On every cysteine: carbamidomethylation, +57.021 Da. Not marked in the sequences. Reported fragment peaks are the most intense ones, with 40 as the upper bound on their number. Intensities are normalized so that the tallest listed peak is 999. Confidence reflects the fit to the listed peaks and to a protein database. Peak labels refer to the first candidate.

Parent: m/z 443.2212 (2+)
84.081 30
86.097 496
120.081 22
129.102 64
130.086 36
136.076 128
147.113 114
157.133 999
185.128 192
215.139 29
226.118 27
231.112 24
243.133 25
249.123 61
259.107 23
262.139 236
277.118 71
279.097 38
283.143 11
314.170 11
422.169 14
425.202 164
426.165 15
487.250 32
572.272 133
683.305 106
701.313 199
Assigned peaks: 147.113 [y1+], 262.139 [y2+], 425.202 [y3+], 572.272 [y4+], 701.313 [y5+], 185.128 [b2+], 314.170 [b3+], 129.102 [y1-H2O+], 130.086 [y1-NH3+], 683.305 [y5-H2O+], 157.133 [a2+], 215.139 [internal IE-CO], 243.133 [internal IE], 249.123 [internal EF-CO], 259.107 [internal EF-H2O], 277.118 [internal EF], 279.097 [internal YD], 426.165 [internal FYD], 84.081 [immonium K-NH3], 86.097 [immonium L/I], 120.081 [immonium F], 136.076 [immonium Y]
Shortlist:
- AIEFYDK [99%]
Modified residues: none
Molecular formula: C42H60N8O13
Monoisotopic mass: 884.4280 Da
Precursor error: -0.2 ppm
Intensity explained: 97%
Bonds covered: 5 of 6
Organism: Sordaria macrospora
Measured neutral mass: 884.428 Da
Stretches of unproven order: A1-I2

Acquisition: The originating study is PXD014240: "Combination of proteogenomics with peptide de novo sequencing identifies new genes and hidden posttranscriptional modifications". This one is from Sordaria macrospora. The sample: strain: R19027 (wild type); genotype: wild type; genome: PRJNA391581; material: mycelium; time: 7 days; medium: BMM liquid medium; method: trypsin digestion, pH 8. Protease used: trypsin.